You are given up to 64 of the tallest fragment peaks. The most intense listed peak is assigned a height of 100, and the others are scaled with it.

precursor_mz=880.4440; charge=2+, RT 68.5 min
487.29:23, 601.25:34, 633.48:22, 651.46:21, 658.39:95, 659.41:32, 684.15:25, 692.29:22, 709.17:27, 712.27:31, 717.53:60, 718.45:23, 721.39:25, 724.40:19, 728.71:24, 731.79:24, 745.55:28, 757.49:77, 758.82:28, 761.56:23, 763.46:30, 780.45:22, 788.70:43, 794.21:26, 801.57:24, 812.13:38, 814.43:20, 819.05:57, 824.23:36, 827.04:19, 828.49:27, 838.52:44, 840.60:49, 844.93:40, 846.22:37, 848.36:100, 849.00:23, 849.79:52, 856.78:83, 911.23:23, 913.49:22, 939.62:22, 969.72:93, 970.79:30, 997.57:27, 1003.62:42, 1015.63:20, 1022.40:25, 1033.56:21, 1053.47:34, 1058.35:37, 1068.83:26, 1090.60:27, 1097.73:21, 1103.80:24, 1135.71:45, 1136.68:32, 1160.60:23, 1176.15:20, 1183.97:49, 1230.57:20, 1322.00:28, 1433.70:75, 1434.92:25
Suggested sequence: M[Oxidation]YEHDVIVVGAGGAGLR, probability 99%
Calculated mass: 1758.8723 Da | Intensity explained: 28% | Cleavages seen: 8 of 16 | Precursor neutral mass: 1758.873 Da | Order not fixed by the main ion series: M1-H4, G12-R17
Ions assigned:
y7+	601.25
y8+	658.39
y8+ isotope	659.41
b5+	692.29
y9+	757.49
a6+	763.46
y10+	856.78
y11+	969.72
y11+ isotope	970.79
b8+	1003.62
y12+	1068.83
y13+	1183.97
b11+	1230.57

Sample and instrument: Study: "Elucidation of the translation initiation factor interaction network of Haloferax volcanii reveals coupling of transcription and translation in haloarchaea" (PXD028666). organism=Haloferax volcanii. The sample: material: cytoplasmic extract, nickel affinity eluate; extract: His6-tag co-affinity isolation, tryptic digest. The sample was digested using trypsin. Instrument = LTQ Orbitrap Velos; fragmentation = CID. Low-resolution MS/MS; allow 0.5 m/z on fragment masses.